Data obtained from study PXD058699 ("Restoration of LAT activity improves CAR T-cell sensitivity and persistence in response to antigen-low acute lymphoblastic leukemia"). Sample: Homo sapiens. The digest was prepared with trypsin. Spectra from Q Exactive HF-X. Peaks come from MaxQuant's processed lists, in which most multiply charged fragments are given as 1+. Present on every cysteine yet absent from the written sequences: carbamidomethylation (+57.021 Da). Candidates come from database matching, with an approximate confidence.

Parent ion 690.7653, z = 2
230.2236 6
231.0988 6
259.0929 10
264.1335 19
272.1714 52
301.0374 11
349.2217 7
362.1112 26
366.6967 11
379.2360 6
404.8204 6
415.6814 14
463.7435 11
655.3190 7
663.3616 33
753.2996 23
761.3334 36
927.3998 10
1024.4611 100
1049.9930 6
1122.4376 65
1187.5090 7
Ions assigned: 272.1714 -> y2, 761.3334 -> y6, 1122.4376 -> y9, 259.0929 -> b2, 663.3616 -> y6-H3PO4, 415.6814 -> y7-H3PO4++, 927.3998 -> y8-H3PO4, 1024.4611 -> y9-H3PO4, 231.0988 -> a2, 362.1112 -> PPS[Phospho] internal
Peptide candidates: {"EEPPS[Phospho]PPQS[Phospho]PR": "very strong"}
Formula: C52H83N15O25P2
Theoretical neutral mass: 1379.5160 Da
Error: +0.1 ppm
Intensity explained: 75%
Backbone bonds with an ion: 3 of 10
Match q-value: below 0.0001
Source protein: Heat shock factor protein 1 (HSF1, Q00613)
Taxon: Homo sapiens
Observed mass: 1379.516 Da
Order not shown by the fragments: P3-S5, P6-S9, P10-R11